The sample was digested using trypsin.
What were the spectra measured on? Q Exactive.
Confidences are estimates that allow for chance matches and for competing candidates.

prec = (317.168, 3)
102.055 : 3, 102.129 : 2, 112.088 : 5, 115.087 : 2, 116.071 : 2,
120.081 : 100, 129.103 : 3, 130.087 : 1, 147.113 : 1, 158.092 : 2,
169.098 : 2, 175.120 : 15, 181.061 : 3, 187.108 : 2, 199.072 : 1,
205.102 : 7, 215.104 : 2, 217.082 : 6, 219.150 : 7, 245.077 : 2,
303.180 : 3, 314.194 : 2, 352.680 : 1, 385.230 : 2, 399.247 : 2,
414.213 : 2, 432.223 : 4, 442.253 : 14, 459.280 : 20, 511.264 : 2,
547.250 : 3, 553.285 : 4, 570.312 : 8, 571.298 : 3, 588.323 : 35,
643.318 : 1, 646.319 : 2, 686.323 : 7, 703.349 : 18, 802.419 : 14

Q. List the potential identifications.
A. FVDEGARR (0.99)

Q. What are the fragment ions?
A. imm(E) = 102.055 | imm(R-NH3) = 112.088 | imm(F) = 120.081 | y1-NH3 = 158.092 | y1 = 175.120 | internal VD-CO = 187.108 | internal VD = 215.104 | internal DE-CO = 217.082 | a2 = 219.150 | internal DE = 245.077 | y2-NH3 = 314.194 | y3-NH3 = 385.230 | internal EGAR = 414.213 | y4-NH3 = 442.253 | y4 = 459.280 | y5-H2O = 570.312 | y5-NH3 = 571.298 | y5 = 588.323 | y6-NH3 = 686.323 | y6 = 703.349 | y7 = 802.419

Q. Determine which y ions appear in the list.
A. y1, y4, y5, y6 and y7.

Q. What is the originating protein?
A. Urocanate reductase (FUT82_04145, A0A0B7GRK1, Treponema phagedenis), residues 413 to 420.